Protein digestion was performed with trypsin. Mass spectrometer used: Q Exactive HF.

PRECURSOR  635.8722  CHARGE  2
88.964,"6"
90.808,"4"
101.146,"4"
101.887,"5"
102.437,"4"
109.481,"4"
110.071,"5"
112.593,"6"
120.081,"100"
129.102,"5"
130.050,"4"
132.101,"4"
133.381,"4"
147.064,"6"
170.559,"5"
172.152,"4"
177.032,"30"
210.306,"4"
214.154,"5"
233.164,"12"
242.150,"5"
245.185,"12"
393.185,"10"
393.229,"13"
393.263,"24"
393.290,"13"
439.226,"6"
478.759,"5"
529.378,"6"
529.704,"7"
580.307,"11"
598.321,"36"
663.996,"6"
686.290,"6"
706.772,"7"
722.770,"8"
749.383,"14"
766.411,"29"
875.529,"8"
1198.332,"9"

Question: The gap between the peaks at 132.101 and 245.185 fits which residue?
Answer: The separation is 113.084, consistent with leucine or isoleucine (L/I) at residue mass 113.084.

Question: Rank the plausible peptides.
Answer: QILENPALFLI 99%

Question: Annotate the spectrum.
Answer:
ion	m/z
Imm-F	120.081
y1	132.101
a2	214.154
b2	242.150
y2	245.185
b5-H2O	580.307
b5	598.321
b7-NH3	749.383
b7	766.411

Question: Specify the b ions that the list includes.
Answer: b2, b5 and b7.

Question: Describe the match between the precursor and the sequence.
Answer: The mass error is -2.7 ppm, as the calculated m/z is 635.8739.